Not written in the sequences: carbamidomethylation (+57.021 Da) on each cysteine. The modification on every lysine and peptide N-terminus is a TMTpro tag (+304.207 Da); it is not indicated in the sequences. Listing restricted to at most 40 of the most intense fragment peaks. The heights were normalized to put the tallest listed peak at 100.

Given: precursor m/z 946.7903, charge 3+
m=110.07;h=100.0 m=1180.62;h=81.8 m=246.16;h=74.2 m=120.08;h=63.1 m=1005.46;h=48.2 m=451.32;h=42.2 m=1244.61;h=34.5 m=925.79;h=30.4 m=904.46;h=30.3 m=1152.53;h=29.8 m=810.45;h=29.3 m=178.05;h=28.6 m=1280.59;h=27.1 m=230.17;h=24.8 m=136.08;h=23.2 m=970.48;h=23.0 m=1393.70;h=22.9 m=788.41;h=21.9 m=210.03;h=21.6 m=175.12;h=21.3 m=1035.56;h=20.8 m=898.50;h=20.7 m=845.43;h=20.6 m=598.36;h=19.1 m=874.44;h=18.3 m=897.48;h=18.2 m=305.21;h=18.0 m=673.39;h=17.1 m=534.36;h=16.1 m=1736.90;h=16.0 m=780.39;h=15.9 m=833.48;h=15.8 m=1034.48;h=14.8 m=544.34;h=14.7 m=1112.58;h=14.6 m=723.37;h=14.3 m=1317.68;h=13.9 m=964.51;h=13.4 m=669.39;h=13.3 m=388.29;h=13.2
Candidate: M(ox)EAAGFTVSGADHPICPVM(ox)LGDAR - 90%
Modified residues: oxidation on M1 and oxidation on M19
Precursor error: +0.7 ppm
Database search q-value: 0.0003
Taxon: Mus musculus
Ion assignments:
ion	m/z
H immonium	110.07
y(11)-CH4SO	1180.62
y(2)	246.16
F immonium	120.08
y(11)	1244.61
y(8)-CH4SO	810.45
y(9)-CH4SO	970.48
b(12)-CH4SO	1393.70
y(1)	175.12
y(8)	874.44
cleaved tag	305.21
b(5)	780.39
y(9)	1034.48
b(4)	723.37
y(12)-CH4SO	1317.68
b(7)-CH4SO	964.51

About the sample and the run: Species listed for the study: Acyrthosiphon pisum and Mus musculus. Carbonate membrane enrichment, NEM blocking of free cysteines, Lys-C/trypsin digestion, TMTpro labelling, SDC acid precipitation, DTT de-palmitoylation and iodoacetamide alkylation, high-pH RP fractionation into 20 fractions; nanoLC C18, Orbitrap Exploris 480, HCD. Recorded for this sample: material: tissue membrane protein fraction (pooled TMT mix of six tissues); tmt channels: kidney, heart, brain, liver, brown adipose tissue, white adipose tissue (2 replicates each), tissue mixture; extract: SDC-ACE enriched de-palmitoylated peptides; method: TMTpro labelling, high pH RP fractionation, Orbitrap Exploris 480, HCD; fraction: high pH fraction 05. Proteins were proteolysed with trypsin. MS2 fragmentation method: HCD.